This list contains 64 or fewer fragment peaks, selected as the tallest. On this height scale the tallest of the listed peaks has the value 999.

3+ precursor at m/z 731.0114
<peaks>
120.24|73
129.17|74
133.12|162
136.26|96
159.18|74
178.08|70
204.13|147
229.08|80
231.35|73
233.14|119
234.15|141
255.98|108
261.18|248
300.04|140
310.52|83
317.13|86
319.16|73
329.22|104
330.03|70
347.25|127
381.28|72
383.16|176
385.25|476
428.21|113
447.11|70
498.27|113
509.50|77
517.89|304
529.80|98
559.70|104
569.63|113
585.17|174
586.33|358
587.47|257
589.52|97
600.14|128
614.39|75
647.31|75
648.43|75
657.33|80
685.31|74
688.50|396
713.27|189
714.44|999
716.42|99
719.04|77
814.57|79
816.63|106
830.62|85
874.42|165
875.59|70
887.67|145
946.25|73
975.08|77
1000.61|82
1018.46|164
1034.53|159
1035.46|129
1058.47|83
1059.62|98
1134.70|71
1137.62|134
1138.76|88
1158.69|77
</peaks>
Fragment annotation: 204.13 is y2, 319.16 is y3, 586.33 is y6, 657.33 is y7, 714.44 is y8, 874.42 is y9, 1034.53 is y10, 517.89 is y10++, 816.63 is y16++, 261.18 is b2, 1058.47 is b10, 529.80 is b10++, 129.17 is y1-H2O, 233.14 is a2, 716.42 is a7, 329.22 is y7++ or b6++, 875.59 is y9 isotope, 1035.46 is y10 isotope
Top hit: FIIGEPSDQAVC[+57.0215]C[+57.0215]GAPVADGK (very high)
Modified residues: carbamidomethylation on C12 and carbamidomethylation on C13
Chemical formula: C93H147N25O32S2
Monoisotopic mass: 2190.0085 Da
Share of listed intensity explained: 38%
Bonds covered: 10 of 20
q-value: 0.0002
From protein: GcrA cell cycle regulator (BK022_05830, A0A1S1PBN2)
Protein positions: 37-57
Taxon: Methylorubrum extorquens
Measured neutral mass: 2190.012 Da
Stretches of unproven order: F1-I2, I3-E5, P6-A10, P16-A18, G20-K21

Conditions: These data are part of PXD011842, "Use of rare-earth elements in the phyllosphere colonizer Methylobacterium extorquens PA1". The sample analysed here came from Methylorubrum extorquens PA1. Experimental condition: strain: PA1; material: bacterial cells. Digestion protease: trypsin. Peptides were fragmented with HCD and the spectra were recorded on Orbitrap Fusion. The fragment scans are low resolution (about ±0.5 m/z).